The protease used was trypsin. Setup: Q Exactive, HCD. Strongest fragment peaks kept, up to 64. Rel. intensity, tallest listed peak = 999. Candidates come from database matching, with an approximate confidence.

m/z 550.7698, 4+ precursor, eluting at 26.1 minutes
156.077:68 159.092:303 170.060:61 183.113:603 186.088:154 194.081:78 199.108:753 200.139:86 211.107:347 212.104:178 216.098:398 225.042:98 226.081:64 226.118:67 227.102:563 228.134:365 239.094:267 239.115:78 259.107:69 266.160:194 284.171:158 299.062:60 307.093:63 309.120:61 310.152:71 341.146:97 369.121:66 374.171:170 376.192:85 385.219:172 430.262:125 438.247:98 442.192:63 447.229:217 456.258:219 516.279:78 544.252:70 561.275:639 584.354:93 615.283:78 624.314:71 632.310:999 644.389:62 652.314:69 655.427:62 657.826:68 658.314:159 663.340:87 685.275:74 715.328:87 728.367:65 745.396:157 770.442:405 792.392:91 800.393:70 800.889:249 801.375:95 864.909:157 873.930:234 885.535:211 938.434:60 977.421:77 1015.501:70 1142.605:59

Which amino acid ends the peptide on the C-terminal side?
Lysine (K).

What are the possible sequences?
LNPEFGLDGDKEDWKATHK (0.99)

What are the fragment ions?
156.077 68 ?
159.092 303 imm W
170.060 61 ?
183.113 603 ?
186.088 154 ?
194.081 78 ?
199.108 753 ?
200.139 86 a2
211.107 347 b2-NH3
212.104 178 ?
216.098 398 ?
225.042 98 ?
226.081 64 ?
226.118 67 ?
227.102 563 ?
228.134 365 b2
239.094 267 ?
239.115 78 ?
259.107 69 ?
266.160 194 y2-H2O
284.171 158 y2
299.062 60 ?
307.093 63 ?
309.120 61 ?
310.152 71 int ATH
341.146 97 int NPE
369.121 66 ?
374.171 170 int PEF
376.192 85 ?
385.219 172 y3
430.262 125 ?
438.247 98 y4-H2O
442.192 63 ?
447.229 217 ?
456.258 219 y4
516.279 78 ?
544.252 70 ?
561.275 639 ?
584.354 93 y5
615.283 78 ?
624.314 71 ?
632.310 999 ?
644.389 62 ?
652.314 69 ?
655.427 62 ?
657.826 68 y11^2
658.314 159 b6
663.340 87 ?
685.275 74 ?
715.328 87 y12^2
728.367 65 ?
745.396 157 ?
770.442 405 y6
792.392 91 ?
800.393 70 y14^2
800.889 249 ?
801.375 95 ?
864.909 157 y15-H2O^2
873.930 234 y15^2
885.535 211 ?
938.434 60 y16^2
977.421 77 ?
1015.501 70 ?
1142.605 59 y9

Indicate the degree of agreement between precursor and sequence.
The calculated m/z is 550.7722, so the error is -4.3 ppm.

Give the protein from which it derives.
L-lactate dehydrogenase (LDHB, B5X4K4), residues 215 to 233.

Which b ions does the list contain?
b2 and b6.

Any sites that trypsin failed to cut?
Missed cleavages: 2; C-terminal to K11 and K15.